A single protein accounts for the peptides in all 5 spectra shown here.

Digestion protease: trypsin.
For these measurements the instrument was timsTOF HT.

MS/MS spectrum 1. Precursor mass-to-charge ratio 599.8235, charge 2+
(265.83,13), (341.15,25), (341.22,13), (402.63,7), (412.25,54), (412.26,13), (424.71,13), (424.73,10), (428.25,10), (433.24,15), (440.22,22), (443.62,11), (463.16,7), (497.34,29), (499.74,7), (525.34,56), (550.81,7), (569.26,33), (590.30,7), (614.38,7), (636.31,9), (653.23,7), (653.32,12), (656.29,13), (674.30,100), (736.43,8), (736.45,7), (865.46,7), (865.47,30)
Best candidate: IVQAIPNEVES [almost certain]
Fragment matches:
mz,ion
341.15,int. PNE
341.22,b3
412.25,b4
440.22,int. PNEV
497.34,a5
525.34,b5
656.29,y6-H2O
674.30,y6
736.43,b7
865.47,b8

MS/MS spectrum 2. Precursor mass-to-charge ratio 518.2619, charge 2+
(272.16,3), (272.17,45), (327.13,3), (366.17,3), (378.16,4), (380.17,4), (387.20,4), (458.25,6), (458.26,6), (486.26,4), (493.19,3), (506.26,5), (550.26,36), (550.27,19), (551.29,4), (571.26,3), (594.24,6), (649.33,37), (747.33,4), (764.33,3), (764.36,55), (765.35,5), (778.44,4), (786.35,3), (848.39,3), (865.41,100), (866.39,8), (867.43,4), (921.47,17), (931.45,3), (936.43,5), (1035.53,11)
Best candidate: GITDVYDPR [almost certain]
Fragment matches:
mz,ion
272.16,b3
272.17,y2
387.20,y3
458.26,a5
486.26,b5
493.19,int. DVYD
550.26,y4
649.33,b6
747.33,y6-NH3
764.36,y6
848.39,y7-NH3
865.41,y7

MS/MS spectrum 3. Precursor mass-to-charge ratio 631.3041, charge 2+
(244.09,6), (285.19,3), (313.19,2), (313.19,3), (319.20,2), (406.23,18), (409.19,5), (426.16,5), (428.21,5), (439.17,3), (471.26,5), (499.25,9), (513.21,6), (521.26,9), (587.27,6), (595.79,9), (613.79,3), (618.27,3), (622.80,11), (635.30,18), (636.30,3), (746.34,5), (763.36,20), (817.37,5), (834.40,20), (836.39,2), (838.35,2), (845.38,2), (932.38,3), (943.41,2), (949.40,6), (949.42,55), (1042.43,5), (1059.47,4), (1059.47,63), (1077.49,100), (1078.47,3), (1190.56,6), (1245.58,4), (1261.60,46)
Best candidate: AIQDAQNDSATK [almost certain]
Fragment matches:
mz,ion
244.09,int. QD
285.19,a3
313.19,b3
319.20,y3
406.23,y4
409.19,y8-NH3^2+
428.21,b4
471.26,a5
499.25,b5
521.26,y5
587.27,y11-NH3^2+
595.79,y11^2+
618.27,y6-NH3
622.80,parent-NH3^2+
635.30,y6
746.34,y7-NH3
763.36,y7
817.37,y8-NH3
834.40,y8
943.41,b9
949.42,y9
1059.47,y10-H2O
1077.49,y10
1190.56,y11
1261.60,parent

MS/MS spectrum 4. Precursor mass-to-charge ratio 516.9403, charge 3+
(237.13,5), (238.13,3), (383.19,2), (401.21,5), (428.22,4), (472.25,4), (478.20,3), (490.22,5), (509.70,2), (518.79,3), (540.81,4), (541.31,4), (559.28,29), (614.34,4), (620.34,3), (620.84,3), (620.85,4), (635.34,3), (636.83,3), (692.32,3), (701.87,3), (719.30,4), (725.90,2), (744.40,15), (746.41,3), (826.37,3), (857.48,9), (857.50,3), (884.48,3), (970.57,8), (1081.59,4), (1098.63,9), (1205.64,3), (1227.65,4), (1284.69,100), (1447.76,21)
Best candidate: TYGEQLLK(cam)SAPER [highly likely]
Fragment matches:
mz,ion
237.13,a2
401.21,y3
428.22,int. GEQL
472.25,y4
478.20,int. YGEQ
540.81,y9-H2O^2+
541.31,y9-NH3^2+
559.28,y5
614.34,y10^2+
692.32,b6
744.40,y6
857.48,y7
970.57,y8
1081.59,y9-NH3
1098.63,y9
1227.65,y10
1284.69,y11
1447.76,y12

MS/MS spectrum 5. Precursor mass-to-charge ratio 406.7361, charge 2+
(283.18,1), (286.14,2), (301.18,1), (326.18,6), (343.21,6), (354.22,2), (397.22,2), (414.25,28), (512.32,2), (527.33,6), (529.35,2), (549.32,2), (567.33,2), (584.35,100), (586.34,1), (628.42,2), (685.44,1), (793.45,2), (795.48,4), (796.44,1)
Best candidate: DIGIAPAR [almost certain]
Fragment matches:
mz,ion
286.14,b3
326.18,y3-NH3
343.21,y3
397.22,y4-NH3
414.25,y4
527.33,y5
567.33,y6-NH3
584.35,y6

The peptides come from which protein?
Internal (Core) protein (A0A6M4B765, Pseudomonas phage).

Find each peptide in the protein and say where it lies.
DIGIAPAR (109-116), IVQAIPNEVES (285-295), GITDVYDPR (540-548), TYGEQLLKSAPER (793-805), AIQDAQNDSATK (844-855).

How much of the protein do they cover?
Coverage: 53 of 858 residues, 6%.